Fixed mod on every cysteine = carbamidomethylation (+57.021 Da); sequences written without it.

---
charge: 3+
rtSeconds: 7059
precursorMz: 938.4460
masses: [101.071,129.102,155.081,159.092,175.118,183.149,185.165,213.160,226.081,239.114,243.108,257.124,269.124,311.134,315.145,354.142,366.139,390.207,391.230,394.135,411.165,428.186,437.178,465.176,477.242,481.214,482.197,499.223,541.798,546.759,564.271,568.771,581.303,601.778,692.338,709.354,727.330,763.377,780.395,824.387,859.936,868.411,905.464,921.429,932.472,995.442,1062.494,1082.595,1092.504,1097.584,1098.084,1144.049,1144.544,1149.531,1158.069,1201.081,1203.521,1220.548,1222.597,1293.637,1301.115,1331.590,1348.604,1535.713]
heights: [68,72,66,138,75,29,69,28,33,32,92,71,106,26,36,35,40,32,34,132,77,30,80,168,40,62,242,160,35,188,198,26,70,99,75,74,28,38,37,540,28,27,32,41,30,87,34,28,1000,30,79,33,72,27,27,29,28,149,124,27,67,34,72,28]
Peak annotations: 175.12 [y_1 +R]; 390.21 [y_3 +SQ]; 477.24 [y_4 +S]; 564.27 [y_5 +S]; 727.33 [y_6 +Y]; 824.39 [y_7 +P]; 995.44 [y_9 +GN]; 1092.50 [y_10 +P]; 546.76 [y_10^2+]; 1220.55 [y_11 +Q]; 1348.60 [y_12 +Q]; 428.19 [b_5]; 499.22 [b_6 +A]; 709.35 [b_8 +PI]; 1203.52 [y_11-17]; 601.78 [y_11-18^2+]; 1331.59 [y_12-17]; 411.17 [b_5-17]; 481.21 [b_6-18]; 482.20 [b_6-17]; 692.34 [b_8-17]; 1062.49 [b_11-17]; 155.08 [internal-PG]; 243.11 [internal-NQ]; 257.12 [internal-QQ]; 269.12 [internal-PGN]; 315.15 [internal-WQ]; 581.30 [internal-PIQNQ]; 101.07 [immonium Q]; 159.09 [immonium W]
Interpretation: GNQGAAPIQNQQAWQQPGNPYSSSQR selected as M+1, probability 0.90
Modifications: none
Calculated mass: 2811.3073 Da
Share of listed intensity explained: 71%
Bond coverage: 13 of 25
Neutral mass: 2812.316 Da (M+1 peak)
Order not fixed by the main ion series: G1-A5, P7-I8, Q9-W14, G18-N19, S24-Q25

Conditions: The sample was taken from Homo sapiens. The sample: material: cell line; strain: OVCA433. The sample was digested using trypsin. Fragmented by HCD.